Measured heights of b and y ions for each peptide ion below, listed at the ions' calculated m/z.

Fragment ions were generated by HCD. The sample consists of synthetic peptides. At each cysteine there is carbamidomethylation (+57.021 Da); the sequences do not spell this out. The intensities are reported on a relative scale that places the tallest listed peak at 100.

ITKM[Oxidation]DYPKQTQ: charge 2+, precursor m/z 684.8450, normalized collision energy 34
147.0764 57 y1
215.1390 19 b2
248.1241 65 y2
343.2340 11 b3
376.1827 11 y3
497.2573 2 b8 2+
504.2776 15 y4
561.2866 5 b9 2+
577.7792 20 y9 2+
601.3304 100 y5
605.2963 13 b5
611.8105 4 b10 2+
628.3030 16 y10 2+
764.3937 27 y6
768.3597 18 b6
865.4124 2 b7
879.4207 13 y7
993.5074 4 b8
1026.4561 18 y8
1121.5659 3 b9
1154.5510 7 y9
1222.6136 1 b10
1255.5988 2 y10

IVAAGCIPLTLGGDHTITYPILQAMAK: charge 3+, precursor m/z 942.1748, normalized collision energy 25
213.1598 43 b2
218.1499 1 y2
284.1969 35 b3
349.1904 1 y3
355.2340 13 b4
412.2554 6 b5
420.2275 3 y4
548.2861 2 y5
572.2861 11 b6
661.3702 1 y6
685.3702 16 b7
743.9080 1 y13 2+
829.9322 1 y15 2+
858.4429 6 y16 2+
914.9849 4 y17 2+
965.5088 4 y18 2+
1022.0508 1 y19 2+
1034.5703 2 y9
1070.5771 100 y20 2+
1127.1193 17 y21 2+
1135.6180 5 y10
1207.1345 13 y22 2+
1235.6453 34 y23 2+
1248.7020 1 y11
1271.1638 19 y24 2+
1306.6824 37 y25 2+
1486.8086 2 y13
1715.8785 1 y16

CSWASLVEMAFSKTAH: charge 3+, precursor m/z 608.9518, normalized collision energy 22
156.0768 10 y1
248.0699 29 b2
345.6821 3 y6 2+
434.1493 11 b3
446.7209 7 y8 2+
456.2565 2 y4
505.1864 4 b4
511.2422 9 y9 2+
543.2885 10 y5
560.7764 13 y10 2+
617.3184 10 y11 2+
660.8345 47 y12 2+
690.3569 12 y6
696.3530 66 y13 2+
761.3940 8 y7
789.3927 100 y14 2+
832.9087 17 y15 2+
933.4135 6 b8
1021.4772 3 y9

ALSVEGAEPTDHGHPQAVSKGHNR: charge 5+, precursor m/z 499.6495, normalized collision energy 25
175.1190 1 y1
185.1284 33 b2
272.1605 9 b3
365.2002 19 y10 3+
434.7410 3 y8 2+
475.5800 5 y13 3+
483.2422 4 y4
513.9223 7 y14 3+
547.2967 16 y10 2+
547.6049 7 y15 3+
557.2930 6 b6
579.9558 100 y16 3+
622.9700 12 y17 3+
644.3369 3 y12 2+
646.6490 9 y18 3+
665.6562 58 y19 3+
698.3693 2 y6
708.6703 91 y20 3+
712.8663 5 y13 2+
869.4301 17 y16 2+

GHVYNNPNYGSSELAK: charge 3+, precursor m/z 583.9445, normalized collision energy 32
147.1128 20 y1
195.0876 58 b2
218.1499 25 y2
286.1348 1 b5 2+
294.1561 57 b3
317.6740 1 y6 2+
331.2340 18 y3
343.1562 6 b6 2+
391.6826 6 b7 2+
427.7163 3 y8 2+
448.7041 2 b8 2+
457.2194 18 b4
460.2766 7 y4
530.2358 6 b9 2+
533.2642 32 y10 2+
547.3086 24 y5
571.2623 33 b5
634.3406 36 y6
685.3052 88 b6
691.3621 100 y7
782.3580 2 b7
854.4254 55 y8
896.4009 14 b8
968.4683 19 y9
1065.5211 4 y10

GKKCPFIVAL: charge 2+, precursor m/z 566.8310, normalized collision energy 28
132.1019 85 y1
186.1237 13 b2
203.1390 100 y2
302.2074 22 y3
314.2187 7 b3
359.6889 14 b6 2+
416.2309 51 b7 2+
465.7651 96 b8 2+
474.2493 18 b4
501.2837 87 b9 2+
659.4127 12 y6
718.3705 16 b6
831.4545 81 b7
930.5229 80 b8
947.5383 7 y8
1001.5601 23 b9